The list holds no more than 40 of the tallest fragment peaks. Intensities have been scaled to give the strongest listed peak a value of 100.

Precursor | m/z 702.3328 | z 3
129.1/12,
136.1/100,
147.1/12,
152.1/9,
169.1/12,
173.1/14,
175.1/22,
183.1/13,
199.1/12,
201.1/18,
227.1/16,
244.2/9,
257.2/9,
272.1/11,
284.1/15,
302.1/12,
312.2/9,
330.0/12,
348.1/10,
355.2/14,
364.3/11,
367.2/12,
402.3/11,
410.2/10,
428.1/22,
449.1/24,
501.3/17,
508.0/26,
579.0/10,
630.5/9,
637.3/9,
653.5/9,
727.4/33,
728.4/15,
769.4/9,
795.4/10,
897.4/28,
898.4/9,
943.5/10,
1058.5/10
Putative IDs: {"AETAPLPTS[Phospho]VDDTPEVLNR": "55%", "AETAPLPT[Phospho]SVDDTPEVLNR": "40%"}
Protein match: Phosphatidate cytidylyltransferase 2 (Cds2, Q99L43); Neutral mass: 2103.977 Da
Fragment annotation (top candidate):
129.1/12 "unknown",
136.1/100 "unknown",
147.1/12 "unknown",
152.1/9 "unknown",
169.1/12 "unknown",
173.1/14 "a2+",
175.1/22 "y1+",
183.1/13 "b2-H2O+",
199.1/12 "unknown",
201.1/18 "b2+",
227.1/16 "unknown",
244.2/9 "unknown",
257.2/9 "unknown",
272.1/11 "y2-NH3+",
284.1/15 "b3-H2O+",
302.1/12 "b3+",
312.2/9 "unknown",
330.0/12 "unknown",
348.1/10 "unknown",
355.2/14 "b4-H2O+",
364.3/11 "y6++",
367.2/12 "unknown",
402.3/11 "y3+",
410.2/10 "unknown",
428.1/22 "unknown",
449.1/24 "unknown",
501.3/17 "y4+",
508.0/26 "unknown",
579.0/10 "unknown",
630.5/9 "y5+ or b12-H2O++",
637.3/9 "unknown",
653.5/9 "unknown",
727.4/33 "y6+",
728.4/15 "y6+ isotope",
769.4/9 "y14-H3PO4++",
795.4/10 "unknown",
897.4/28 "unknown",
898.4/9 "unknown",
943.5/10 "y8+",
1058.5/10 "y9+"

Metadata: Sample from Mus musculus. Note that the instrument was Orbitrap Fusion Lumos. The fragment scans are low resolution (about ±0.5 m/z).